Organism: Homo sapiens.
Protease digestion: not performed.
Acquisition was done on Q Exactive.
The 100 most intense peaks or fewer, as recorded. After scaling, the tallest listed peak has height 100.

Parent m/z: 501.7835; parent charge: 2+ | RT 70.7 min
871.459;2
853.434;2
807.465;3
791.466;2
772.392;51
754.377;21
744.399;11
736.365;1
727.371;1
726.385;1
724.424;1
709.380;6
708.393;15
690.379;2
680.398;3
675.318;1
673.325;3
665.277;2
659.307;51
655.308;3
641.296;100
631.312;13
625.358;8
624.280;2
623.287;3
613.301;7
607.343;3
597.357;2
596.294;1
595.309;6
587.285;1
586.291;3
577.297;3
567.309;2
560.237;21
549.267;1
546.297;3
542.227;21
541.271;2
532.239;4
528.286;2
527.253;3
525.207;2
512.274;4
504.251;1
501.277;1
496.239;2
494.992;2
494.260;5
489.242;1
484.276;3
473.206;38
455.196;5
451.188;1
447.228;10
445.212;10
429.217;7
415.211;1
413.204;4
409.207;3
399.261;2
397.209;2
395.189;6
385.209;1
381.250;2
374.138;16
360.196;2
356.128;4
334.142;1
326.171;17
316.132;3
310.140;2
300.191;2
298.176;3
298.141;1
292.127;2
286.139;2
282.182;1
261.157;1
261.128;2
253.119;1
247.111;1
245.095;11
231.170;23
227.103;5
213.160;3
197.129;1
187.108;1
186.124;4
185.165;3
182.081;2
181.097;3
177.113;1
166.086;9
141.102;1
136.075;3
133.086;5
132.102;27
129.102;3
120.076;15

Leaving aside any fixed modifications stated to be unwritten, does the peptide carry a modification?
Yes, modified as follows: oxidation on M1.

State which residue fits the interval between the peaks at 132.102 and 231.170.
With a residue mass of 99.068, valine (V) matches the gap of 99.068.

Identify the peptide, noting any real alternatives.
1. M[Oxidation]PEVSVLVL	0.99

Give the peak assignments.
ion	m/z
y1	132.102
b2-CH4SO	181.097
int. VS	187.108
y2-H2O	213.160
int. PE	227.103
y2	231.170
b2	245.095
int. SVL-H2O	282.182
int. SVL	300.191
b3-CH4SO	310.140
int. PEV	326.171
b3-H2O	356.128
b3	374.138
int. VSVL	399.261
b4-CH4SO	409.207
int. PEVS	413.204
a4	445.212
b4-H2O	455.196
b4	473.206
b5-CH4SO	496.239
int. PEVSV	512.274
a5	532.239
b5-H2O	542.227
b5	560.237
b6-CH4SO	595.309
int. PEVSVL	625.358
a6	631.312
b6-H2O	641.296
b6	659.307
b7-CH4SO	708.393
a7	744.399
b7-H2O	754.377
b7	772.392
b8-CH4SO	807.465
b8	871.459

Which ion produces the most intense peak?
At m/z 641.296 the ion is b6-H2O, which denotes the first 6 residues (MPEVSV), charge 1+ after loss of water.

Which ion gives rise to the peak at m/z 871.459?
m/z 871.459 is identified as b8, representing the first 8 residues (MPEVSVLV), charge 1+.